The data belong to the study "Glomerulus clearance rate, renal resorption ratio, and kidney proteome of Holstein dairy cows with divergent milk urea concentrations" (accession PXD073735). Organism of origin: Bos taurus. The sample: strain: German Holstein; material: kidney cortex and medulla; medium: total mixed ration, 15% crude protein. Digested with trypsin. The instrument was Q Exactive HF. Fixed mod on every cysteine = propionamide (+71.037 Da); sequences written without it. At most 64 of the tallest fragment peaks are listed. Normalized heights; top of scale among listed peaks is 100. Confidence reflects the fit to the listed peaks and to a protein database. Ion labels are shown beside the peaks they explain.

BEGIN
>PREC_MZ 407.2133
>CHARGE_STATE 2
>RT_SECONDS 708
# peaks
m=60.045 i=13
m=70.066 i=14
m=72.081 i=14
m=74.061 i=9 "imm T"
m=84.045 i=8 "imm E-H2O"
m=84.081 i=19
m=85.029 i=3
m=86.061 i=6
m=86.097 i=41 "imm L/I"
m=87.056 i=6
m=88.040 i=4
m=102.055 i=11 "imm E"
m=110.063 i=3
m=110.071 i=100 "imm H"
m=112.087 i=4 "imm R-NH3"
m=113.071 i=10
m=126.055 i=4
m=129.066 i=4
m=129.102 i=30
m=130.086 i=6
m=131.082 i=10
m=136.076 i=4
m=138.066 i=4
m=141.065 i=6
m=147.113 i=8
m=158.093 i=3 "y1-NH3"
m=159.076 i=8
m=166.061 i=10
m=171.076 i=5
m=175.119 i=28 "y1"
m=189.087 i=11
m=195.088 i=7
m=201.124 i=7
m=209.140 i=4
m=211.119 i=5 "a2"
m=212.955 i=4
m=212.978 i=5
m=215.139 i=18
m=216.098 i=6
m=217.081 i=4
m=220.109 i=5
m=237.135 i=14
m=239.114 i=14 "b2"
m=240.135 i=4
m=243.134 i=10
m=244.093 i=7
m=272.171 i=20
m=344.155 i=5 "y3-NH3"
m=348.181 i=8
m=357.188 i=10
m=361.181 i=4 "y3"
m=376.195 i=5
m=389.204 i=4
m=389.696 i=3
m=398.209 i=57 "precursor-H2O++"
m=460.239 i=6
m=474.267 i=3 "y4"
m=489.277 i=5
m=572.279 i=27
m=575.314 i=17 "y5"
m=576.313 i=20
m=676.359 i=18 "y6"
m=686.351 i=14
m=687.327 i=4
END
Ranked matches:
* HTTLGER, confident
PTMs: none
Molecular formula: C33H56N12O12
Calculated monoisotopic mass: 812.4141 Da
Precursor mass error: -2.5 ppm
Share of listed intensity explained: 44%
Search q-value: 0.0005
Taxon: Bos taurus
Measured neutral mass: 812.412 Da